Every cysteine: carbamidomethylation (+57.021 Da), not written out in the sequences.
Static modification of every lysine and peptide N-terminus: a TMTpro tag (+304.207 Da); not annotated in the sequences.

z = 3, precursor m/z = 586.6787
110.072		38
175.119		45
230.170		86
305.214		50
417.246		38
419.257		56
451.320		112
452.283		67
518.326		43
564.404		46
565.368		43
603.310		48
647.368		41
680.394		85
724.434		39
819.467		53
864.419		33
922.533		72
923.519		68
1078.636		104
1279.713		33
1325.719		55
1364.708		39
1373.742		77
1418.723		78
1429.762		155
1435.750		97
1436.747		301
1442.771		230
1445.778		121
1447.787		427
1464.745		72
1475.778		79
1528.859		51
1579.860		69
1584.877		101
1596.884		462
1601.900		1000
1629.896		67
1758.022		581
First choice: FIDRPTCLK (prob. 0.90)
Elemental formula: C67[13C]14H134N16[15N]4O20S
Explained intensity: 24%
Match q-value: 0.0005
Residues the ladder does not order: P5-T6
Ions assigned: 305.214 = intact tag; 451.320 = y1; 452.283 = b1; 564.404 = y2; 565.368 = b2; 680.394 = b3; 724.434 = y3; 819.467 = b4-NH3; 922.533 = y5; 1078.636 = y6; 1758.022 = p

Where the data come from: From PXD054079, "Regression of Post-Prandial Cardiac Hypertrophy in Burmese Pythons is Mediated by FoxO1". The sample was sourced from Python bivittatus. Experimental condition: material: heart ventricle tissue; mixed: pooled feeding timepoints (TMT multiplex). The digestion used trypsin. Acquisition was done on Q Exactive HF-X. Charge deconvolution was applied to those fragments whose charge was readable.